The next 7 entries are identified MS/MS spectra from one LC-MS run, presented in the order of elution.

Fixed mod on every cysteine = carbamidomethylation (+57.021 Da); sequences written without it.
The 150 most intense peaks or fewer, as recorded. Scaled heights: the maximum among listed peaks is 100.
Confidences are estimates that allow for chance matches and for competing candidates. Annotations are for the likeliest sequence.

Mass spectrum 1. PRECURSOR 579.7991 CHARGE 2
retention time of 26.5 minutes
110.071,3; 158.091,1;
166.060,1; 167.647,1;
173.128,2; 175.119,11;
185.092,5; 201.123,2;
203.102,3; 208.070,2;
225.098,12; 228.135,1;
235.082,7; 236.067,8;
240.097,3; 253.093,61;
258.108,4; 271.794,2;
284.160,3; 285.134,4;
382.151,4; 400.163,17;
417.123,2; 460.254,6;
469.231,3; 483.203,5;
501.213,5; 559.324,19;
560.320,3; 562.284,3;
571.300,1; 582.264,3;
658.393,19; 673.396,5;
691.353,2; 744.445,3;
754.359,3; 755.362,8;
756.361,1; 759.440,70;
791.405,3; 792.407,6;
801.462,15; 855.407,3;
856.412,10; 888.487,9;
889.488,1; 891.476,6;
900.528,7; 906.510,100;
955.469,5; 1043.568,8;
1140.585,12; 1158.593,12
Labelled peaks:
110.071 → immonium H
158.091 → y1-17
173.128 → TV-28 internal
175.119 → y1
201.123 → TV internal
225.098 → a2
235.082 → b2-18
253.093 → b2
285.134 → HF internal
382.151 → b3-18
400.163 → b3
460.254 → y4
483.203 → b4-18
501.213 → b4
559.324 → y5
582.264 → b5-18
658.393 → y6
759.440 → y7
888.487 → y8-18
889.488 → y8-18 13C
906.510 → y8
1043.568 → y9
1158.593 → parent
Likeliest peptide: DHFTVVAVDR
Posterior probability: 0.99
Looks chimeric with: EQVGALASNIR, charge 2, m/z 579.32; its peaks: b2 258.108, y5 560.320, y7 744.445, y8 801.462, y9 900.528

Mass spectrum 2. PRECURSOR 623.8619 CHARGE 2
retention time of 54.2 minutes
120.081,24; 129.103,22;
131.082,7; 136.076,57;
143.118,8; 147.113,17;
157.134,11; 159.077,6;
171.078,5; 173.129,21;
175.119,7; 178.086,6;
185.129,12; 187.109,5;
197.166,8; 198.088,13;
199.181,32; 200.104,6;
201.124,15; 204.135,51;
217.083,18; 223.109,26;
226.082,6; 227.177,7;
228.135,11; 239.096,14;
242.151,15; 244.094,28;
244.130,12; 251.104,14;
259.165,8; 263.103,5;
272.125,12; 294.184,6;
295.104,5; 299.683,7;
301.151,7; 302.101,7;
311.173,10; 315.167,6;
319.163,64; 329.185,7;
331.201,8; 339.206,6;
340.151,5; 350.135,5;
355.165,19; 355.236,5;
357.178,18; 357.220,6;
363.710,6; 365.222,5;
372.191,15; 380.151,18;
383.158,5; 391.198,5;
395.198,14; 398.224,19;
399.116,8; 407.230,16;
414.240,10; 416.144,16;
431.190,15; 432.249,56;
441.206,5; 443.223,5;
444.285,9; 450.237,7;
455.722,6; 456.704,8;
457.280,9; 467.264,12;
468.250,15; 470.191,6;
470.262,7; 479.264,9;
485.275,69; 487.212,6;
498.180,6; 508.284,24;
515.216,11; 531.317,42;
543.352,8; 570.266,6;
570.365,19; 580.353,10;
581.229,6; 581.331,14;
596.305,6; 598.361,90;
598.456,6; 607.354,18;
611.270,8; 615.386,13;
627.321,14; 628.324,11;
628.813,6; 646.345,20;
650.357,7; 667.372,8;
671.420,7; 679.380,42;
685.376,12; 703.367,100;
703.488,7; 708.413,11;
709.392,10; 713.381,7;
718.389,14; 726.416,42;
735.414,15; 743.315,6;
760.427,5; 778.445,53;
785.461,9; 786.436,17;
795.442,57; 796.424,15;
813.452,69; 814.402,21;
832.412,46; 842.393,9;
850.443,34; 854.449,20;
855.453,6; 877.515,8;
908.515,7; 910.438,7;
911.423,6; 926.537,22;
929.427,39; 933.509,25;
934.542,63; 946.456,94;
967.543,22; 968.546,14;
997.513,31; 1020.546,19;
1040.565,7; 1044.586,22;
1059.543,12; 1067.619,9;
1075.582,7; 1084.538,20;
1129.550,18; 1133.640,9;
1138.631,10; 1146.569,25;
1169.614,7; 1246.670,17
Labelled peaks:
120.081 → immonium F
129.103 → y1-18
147.113 → y1
157.134 → a2
185.129 → b2
294.184 → y2
365.222 → y3
479.264 → y4
679.380 → y6
778.445 → y7
877.515 → y8
934.542 → y9
1044.586 → y10-18
1133.640 → y11
Likeliest peptide: IAQGVVSINAFK
Posterior probability: 0.90
Looks chimeric with: YSFDQVIM[Oxidation]TK, charge 2, m/z 624.30; its peaks: b2 251.104, y3 395.198, y4 508.284, y5 607.354, y6 735.414, y7 850.443, y8 997.513, y9 1084.538

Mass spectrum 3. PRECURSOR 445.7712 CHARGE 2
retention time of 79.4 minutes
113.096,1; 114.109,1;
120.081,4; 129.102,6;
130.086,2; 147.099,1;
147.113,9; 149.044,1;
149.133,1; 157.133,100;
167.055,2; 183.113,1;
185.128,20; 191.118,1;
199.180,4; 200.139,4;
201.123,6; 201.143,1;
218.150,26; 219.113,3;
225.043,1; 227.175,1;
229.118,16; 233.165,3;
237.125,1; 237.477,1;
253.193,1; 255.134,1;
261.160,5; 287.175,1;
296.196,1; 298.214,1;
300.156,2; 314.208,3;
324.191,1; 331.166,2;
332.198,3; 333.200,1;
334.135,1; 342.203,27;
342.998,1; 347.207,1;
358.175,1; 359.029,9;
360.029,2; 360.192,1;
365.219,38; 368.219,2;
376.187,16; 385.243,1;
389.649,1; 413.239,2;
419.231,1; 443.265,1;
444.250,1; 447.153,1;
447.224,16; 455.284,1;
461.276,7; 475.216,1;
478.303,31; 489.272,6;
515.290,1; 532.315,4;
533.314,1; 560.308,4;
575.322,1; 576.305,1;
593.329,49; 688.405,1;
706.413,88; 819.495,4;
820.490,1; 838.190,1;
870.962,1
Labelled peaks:
120.081 → immonium F
129.102 → y1-18
130.086 → y1-17
147.113 → y1
157.133 → a2
185.128 → b2
191.118 → FA-28 internal
199.180 → II-28 internal
200.139 → y2-18
201.123 → y2-17
201.143 → y2-18 13C
218.150 → y2
219.113 → FA internal
227.175 → II internal
229.118 → ID internal
233.165 → IF-28 internal
261.160 → IF internal
298.214 → b3
332.198 → IFA internal
333.200 → IFA internal 13C
342.203 → IID internal
347.207 → y3-18
365.219 → y3
376.187 → DIF internal
385.243 → a4
413.239 → b4
447.224 → DIFA internal
455.284 → IIDI internal
461.276 → y4-17
478.303 → y4
489.272 → IDIF internal
575.322 → y5-18
576.305 → y5-17
593.329 → y5
688.405 → y6-18
706.413 → y6
819.495 → y7
Likeliest peptide: AIIDIFAK
Posterior probability: 0.99

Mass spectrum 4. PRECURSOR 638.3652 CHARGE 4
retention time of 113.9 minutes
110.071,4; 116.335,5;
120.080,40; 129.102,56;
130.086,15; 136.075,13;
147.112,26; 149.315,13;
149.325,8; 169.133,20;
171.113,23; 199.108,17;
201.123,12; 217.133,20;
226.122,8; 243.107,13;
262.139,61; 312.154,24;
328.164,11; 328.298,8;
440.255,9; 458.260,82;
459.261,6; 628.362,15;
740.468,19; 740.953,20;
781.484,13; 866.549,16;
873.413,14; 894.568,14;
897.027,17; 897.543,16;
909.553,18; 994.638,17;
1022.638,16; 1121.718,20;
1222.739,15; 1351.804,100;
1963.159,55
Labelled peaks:
120.080 → immonium F
129.102 → y1-18
130.086 → y1-17
147.112 → y1
171.113 → a2
199.108 → b2
243.107 → NQ internal
262.139 → y2
312.154 → PVD internal
328.164 → b3-18
440.255 → y4-18
458.260 → y4
459.261 → y4 13C
628.362 → y6
740.468 → y15(2+)
781.484 → y16-17(2+)
873.413 → b8
897.027 → y18(2+)
897.543 → y9
1351.804 → y14
1963.159 → y20
Likeliest peptide: TPFNQAVDVVKAGARVVAVGLPVDK
Posterior probability: 0.90

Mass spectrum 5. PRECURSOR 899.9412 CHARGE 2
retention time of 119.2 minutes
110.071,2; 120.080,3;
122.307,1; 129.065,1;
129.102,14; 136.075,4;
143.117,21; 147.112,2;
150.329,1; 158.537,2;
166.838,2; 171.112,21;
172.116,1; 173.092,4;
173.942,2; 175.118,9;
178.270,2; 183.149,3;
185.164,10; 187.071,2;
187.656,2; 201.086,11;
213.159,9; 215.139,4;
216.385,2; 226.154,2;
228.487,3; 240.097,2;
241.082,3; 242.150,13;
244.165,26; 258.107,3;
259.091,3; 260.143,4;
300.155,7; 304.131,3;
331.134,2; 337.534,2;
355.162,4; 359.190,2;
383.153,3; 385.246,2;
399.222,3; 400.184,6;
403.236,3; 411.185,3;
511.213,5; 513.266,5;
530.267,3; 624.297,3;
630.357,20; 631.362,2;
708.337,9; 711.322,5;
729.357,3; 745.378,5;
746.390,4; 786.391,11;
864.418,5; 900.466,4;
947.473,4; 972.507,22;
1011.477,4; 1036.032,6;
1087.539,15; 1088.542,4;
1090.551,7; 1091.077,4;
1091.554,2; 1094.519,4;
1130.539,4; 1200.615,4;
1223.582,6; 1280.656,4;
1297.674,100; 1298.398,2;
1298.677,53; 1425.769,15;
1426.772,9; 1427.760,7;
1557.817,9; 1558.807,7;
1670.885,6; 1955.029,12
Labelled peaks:
120.080 → immonium F
129.102 → y1-18
136.075 → immonium Y
147.112 → y1
185.164 → a2
213.159 → b2
226.154 → y2-18
244.165 → y2
359.190 → y3
399.222 → b4
708.337 → y5
864.418 → y7
Likeliest peptide: VLEGLEFM[Oxidation]GVYWDPK
Posterior probability: 0.90

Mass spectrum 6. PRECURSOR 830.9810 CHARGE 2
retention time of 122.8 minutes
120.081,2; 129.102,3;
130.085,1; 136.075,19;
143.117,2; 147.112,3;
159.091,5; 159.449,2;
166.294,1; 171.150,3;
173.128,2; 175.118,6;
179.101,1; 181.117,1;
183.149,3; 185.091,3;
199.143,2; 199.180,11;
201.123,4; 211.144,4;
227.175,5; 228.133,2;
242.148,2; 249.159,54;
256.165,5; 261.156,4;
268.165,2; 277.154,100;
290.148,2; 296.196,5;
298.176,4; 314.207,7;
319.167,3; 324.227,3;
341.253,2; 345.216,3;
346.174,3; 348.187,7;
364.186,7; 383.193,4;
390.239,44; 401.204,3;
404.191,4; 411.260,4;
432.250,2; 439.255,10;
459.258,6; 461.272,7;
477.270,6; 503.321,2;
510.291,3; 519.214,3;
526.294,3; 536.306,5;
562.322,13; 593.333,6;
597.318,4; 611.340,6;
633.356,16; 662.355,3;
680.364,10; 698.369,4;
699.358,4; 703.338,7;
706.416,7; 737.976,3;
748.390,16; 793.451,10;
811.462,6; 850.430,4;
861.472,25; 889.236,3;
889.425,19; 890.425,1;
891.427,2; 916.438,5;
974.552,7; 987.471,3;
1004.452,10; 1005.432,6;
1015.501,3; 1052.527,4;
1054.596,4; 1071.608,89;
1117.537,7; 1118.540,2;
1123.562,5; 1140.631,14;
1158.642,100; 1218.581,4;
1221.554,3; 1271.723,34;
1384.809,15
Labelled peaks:
129.102 → y1-18
130.085 → y1-17
136.075 → immonium Y
147.112 → y1
173.128 → IS-28 internal
183.149 → PI-28 internal
185.091 → SP internal
199.180 → LI-28 internal
201.123 → IS internal
211.144 → PI internal
227.175 → LI internal
249.159 → a2
261.156 → y2
277.154 → b2
296.196 → LIS-18 internal
298.176 → ISP internal
314.207 → LIS internal
324.227 → PIL internal
348.187 → y3
390.239 → b3
401.204 → LDAT internal
411.260 → LISP internal
439.255 → PILD internal
461.272 → y4
477.270 → YLIS internal
503.321 → b4
510.291 → PILDA internal
536.306 → y10(2+)
562.322 → y5
611.340 → PILDAT internal
633.356 → y6
748.390 → y7
861.472 → y8
974.552 → y9
1054.596 → y10-17
1071.608 → y10
1140.631 → y11-18
1158.642 → y11
1271.723 → y12
1384.809 → y13
Likeliest peptide: LYLISPILDATLSNK
Posterior probability: 0.99

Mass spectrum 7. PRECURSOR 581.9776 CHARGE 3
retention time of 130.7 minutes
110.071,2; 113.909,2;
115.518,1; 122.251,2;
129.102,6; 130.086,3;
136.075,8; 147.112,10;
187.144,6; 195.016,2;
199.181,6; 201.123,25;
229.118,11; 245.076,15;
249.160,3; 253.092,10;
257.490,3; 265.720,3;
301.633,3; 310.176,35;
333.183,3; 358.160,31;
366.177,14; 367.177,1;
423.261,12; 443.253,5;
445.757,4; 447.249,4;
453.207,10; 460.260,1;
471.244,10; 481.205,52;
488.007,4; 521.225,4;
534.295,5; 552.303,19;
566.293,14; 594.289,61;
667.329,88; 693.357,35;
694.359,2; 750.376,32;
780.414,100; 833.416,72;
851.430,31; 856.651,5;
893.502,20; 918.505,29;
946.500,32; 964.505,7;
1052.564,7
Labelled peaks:
110.071 → immonium H
129.102 → y1-18
130.086 → y1-17
136.075 → immonium Y
147.112 → y1
201.123 → a2
229.118 → b2
245.076 → DE internal
253.092 → DH internal
310.176 → y2
358.160 → LDE internal
366.177 → IDH internal
367.177 → IDH internal 13C
423.261 → y3
443.253 → TLLD internal
447.249 → y7(2+)
453.207 → a4
471.244 → LLDE internal
481.205 → b4
521.225 → DELY internal
534.295 → y4-18
552.303 → y4
566.293 → a5
594.289 → b5
667.329 → y5
693.357 → b6
694.359 → b6 13C
750.376 → b7
780.414 → y6
833.416 → b8-18
851.430 → b8
893.502 → y7
946.500 → b9-18
964.505 → b9
Likeliest peptide: DIDHIVGTLLDELYK
Posterior probability: 0.99

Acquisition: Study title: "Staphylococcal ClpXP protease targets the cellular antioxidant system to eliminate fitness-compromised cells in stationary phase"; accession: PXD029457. The sample is from Staphylococcus aureus. 100 µg protein reduced (DTT), alkylated (iodoacetamide), trypsin digested, C18 cleaned; 500 ng on 50 cm PepMap C18 nanoLC, 155 min gradient; Orbitrap Fusion Lumos DDA, HCD, MS1 120k, MS2 30k. The digestion used trypsin. Source instrument: Orbitrap Fusion Lumos.